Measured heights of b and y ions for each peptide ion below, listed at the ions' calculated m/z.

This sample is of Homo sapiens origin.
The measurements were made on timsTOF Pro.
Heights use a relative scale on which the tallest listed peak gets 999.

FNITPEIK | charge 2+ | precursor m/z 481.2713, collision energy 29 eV
814.467 [593](y(7))  700.424 [954](y(6))  587.340 [999](y(5))  486.292 [702](y(4))  476.250 [483](b(4))
262.119 [554](b(2))  260.197 [883](y(2))

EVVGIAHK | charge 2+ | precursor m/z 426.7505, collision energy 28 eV
723.451 [365](y(7))  624.383 [704](y(6))  525.314 [723](y(5))  498.292 [429](b(5))  468.293 [487](y(4))
355.209 [141](y(3))  284.172 [999](y(2))

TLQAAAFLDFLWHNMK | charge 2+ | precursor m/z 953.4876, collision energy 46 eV
1492.741 [269](y(12))  1421.703 [307](y(11))  1350.666 [378](y(10))  1203.598 [340](y(9))  1090.514 [70](y(8))
975.487 [147](y(7))  828.419 [288](y(6))  816.461 [179](b(8))  715.334 [711](y(5))  703.377 [512](b(7))
556.309 [852](b(6))  529.255 [999](y(4))  485.272 [749](b(5))  414.235 [416](b(4))  343.198 [692](b(3))

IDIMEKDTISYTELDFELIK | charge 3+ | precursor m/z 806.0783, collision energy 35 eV
1357.689 [309](y(11))  1152.072 [710](y(19)++)  1146.571 [421](b(10))  1107.593 [184](y(9))  1094.558 [894](y(18)++)
1059.539 [592](b(9))  1038.016 [914](y(17)++)  1006.546 [355](y(8))  946.455 [559](b(8))  877.503 [493](y(7))
845.407 [480](b(7))  770.366 [999](b(13)++)  764.419 [598](y(6))  705.845 [670](b(12)++)  655.321 [762](b(11)++)
649.392 [579](y(5))  602.285 [605](b(5))  573.789 [460](b(10)++)  554.300 [368](y(9)++)  502.324 [355](y(4))
325.200 [795](y(5)++)

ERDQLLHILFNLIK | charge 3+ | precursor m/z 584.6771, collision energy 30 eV
892.464 [628](b(7))  860.560 [749](y(7))  755.405 [736](b(6))  747.476 [351](y(6))  746.917 [398](b(12)++)
690.375 [648](b(11)++)  676.427 [621](y(11)++)  642.321 [844](b(5))  634.392 [466](y(5))  633.354 [540](b(10)++)
559.819 [614](b(9)++)  529.237 [999](b(4))  503.277 [682](b(8)++)  499.313 [979](y(8)++)  446.735 [884](b(7)++)

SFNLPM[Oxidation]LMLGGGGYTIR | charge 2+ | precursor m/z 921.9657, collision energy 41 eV
1381.697 [377](y(13))  1137.609 [370](y(11))  1024.524 [447](y(10))  950.447 [307](b(8))  893.484 [545](y(9))
819.407 [873](b(7))  780.400 [999](y(8))  723.378 [894](y(7))  706.323 [182](b(6))  666.357 [538](y(6))
609.336 [643](y(5))  462.235 [545](b(4))  349.151 [517](b(3))

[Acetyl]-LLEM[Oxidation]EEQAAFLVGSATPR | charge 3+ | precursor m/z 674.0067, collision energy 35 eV
947.531 [209](y(9))  800.462 [282](y(8))  687.378 [790](y(7))  588.310 [999](y(6))  531.289 [352](y(5))
373.219 [270](y(3))  272.172 [333](y(2))

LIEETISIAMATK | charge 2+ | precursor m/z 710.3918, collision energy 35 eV
1306.692 [363](y(12))  1193.608 [754](y(11))  1064.566 [463](y(10))  935.523 [772](y(9))  834.475 [572](y(8))
721.391 [808](y(7))  634.359 [890](y(6))  521.275 [818](y(5))  485.261 [645](b(4))  450.238 [999](y(4))
319.198 [745](y(3))

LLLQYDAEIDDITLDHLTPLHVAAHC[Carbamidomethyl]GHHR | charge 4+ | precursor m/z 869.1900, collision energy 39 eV
1150.577 [806](y(20)++)  1044.490 [311](y(9))  1036.521 [999](y(18)++)  946.488 [688](b(8))  945.422 [470](y(8))
929.456 [504](y(16)++)  803.348 [504](y(6))  696.347 [781](y(12)++)  506.258 [957](y(4))